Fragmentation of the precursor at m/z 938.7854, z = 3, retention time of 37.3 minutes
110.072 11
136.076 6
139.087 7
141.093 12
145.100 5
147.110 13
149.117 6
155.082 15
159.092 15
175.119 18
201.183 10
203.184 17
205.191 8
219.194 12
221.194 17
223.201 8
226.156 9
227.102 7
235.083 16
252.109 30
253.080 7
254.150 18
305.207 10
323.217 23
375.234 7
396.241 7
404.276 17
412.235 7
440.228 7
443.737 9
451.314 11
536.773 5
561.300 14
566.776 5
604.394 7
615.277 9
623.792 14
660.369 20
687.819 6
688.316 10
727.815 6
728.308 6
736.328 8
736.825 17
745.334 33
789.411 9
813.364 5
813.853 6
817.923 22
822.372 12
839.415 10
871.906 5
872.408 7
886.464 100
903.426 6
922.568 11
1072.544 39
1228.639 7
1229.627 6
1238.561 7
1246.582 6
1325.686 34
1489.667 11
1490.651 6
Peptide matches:
  [iTRAQ8plex]-NHNTMGTADQDPGVWPEVGEISR [0.99]
Modified residues: an iTRAQ 8-plex tag on the N-terminus
Precursor mass error: -0.1 ppm
Species: Penaeus vannamei
Observed mass: 2813.334 Da
Residues whose order the peaks leave open: N1-D9, G19-E20, I21-S22
Fragment annotation:
110.072 11 H immonium
136.076 6 none
139.087 7 none
141.093 12 none
145.100 5 none
147.110 13 none
149.117 6 none
155.082 15 int(PG)
159.092 15 W immonium
175.119 18 y1
201.183 10 none
203.184 17 none
205.191 8 none
219.194 12 none
221.194 17 none
223.201 8 none
226.156 9 none
227.102 7 int(PE)
235.083 16 none
252.109 30 int(HN)
253.080 7 none
254.150 18 int(PGV)
305.207 10 none
323.217 23 none
375.234 7 y3
396.241 7 none
404.276 17 none
412.235 7 none
440.228 7 int(PGVW)
443.737 9 y8 2+
451.314 11 none
536.773 5 y9 2+
561.300 14 y5
566.776 5 none
604.394 7 none
615.277 9 b9-NH3 2+
623.792 14 b9 2+
660.369 20 y6
687.819 6 b10 2+
688.316 10 b10 2+ M+1
727.815 6 none
728.308 6 none
736.328 8 b11-H2O 2+
736.825 17 b11-NH3 2+
745.334 33 b11 2+
789.411 9 y7
813.364 5 b13-H2O 2+
813.853 6 b13-NH3 2+
817.923 22 none
822.372 12 b13 2+
839.415 10 none
871.906 5 b14 2+
872.408 7 b14 2+ M+1
886.464 100 y8
903.426 6 none
922.568 11 none
1072.544 39 y9
1228.639 7 y11
1229.627 6 none
1238.561 7 none
1246.582 6 b9
1325.686 34 y12
1489.667 11 b11
1490.651 6 none

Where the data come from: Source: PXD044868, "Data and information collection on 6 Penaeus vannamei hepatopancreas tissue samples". Sample species: Penaeus vannamei. Conditions of this sample: material: hepatopancreas; treatment: white spot syndrome virus infection; time: 12 h post infection. The digest was prepared with trypsin. What were the spectra measured on? Q Exactive HF.